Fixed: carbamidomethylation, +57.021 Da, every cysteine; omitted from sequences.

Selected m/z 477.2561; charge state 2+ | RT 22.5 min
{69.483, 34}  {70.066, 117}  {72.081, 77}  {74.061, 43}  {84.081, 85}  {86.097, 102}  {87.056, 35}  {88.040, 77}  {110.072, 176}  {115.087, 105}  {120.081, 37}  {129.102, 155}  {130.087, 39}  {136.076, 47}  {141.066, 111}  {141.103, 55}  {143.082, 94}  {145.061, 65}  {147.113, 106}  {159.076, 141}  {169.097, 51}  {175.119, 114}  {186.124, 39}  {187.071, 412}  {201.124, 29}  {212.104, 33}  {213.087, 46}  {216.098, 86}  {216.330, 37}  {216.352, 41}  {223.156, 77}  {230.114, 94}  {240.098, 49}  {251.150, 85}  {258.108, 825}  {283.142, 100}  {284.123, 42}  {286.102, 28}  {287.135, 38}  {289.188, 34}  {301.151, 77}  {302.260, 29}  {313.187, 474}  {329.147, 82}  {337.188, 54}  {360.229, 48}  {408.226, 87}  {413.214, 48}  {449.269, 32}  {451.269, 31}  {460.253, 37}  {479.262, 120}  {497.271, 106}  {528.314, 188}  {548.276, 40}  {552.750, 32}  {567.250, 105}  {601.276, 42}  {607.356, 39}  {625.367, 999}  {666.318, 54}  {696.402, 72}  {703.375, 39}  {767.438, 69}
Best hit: ADAAPPAAAAK (very high)
Modified residues: none
Theoretical neutral mass: 952.4978 Da
Explained intensity: 69%
Bonds covered: 7 of 10
Species: Ectocarpus siliculosus
Neutral mass: 952.498 Da
Peak identities: 147.113 y1, 289.188 y3, 360.229 y4, 528.314 y6, 625.367 y7, 313.187 y7^2, 696.402 y8, 767.438 y9, 187.071 b2, 258.108 b3, 329.147 b4, 129.102 y1-H2O, 130.087 y1-NH3, 201.124 y2-NH3, 240.098 b3-H2O, 159.076 a2, 230.114 a3, 301.151 a4, 115.087 int AA-CO, 141.103 int AP-CO, 143.082 int AA, 169.097 int AP, 337.188 int AAPP, 408.226 int PPAAA, 479.262 int PPAAAA, 70.066 imm. P, 84.081 imm. K-NH3, 88.040 imm. D

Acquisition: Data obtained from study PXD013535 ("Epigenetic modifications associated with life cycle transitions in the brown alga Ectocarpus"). Sample: Ectocarpus siliculosus. Conditions of this sample: strain: Ec32; material: histones from isolated nuclei; extract: acid-extracted histones, SDS-PAGE gel band, protease digest. Enzyme: trypsin. The peptide ions were fragmented by HCD; the mass spectrometer was Q Exactive HF-X.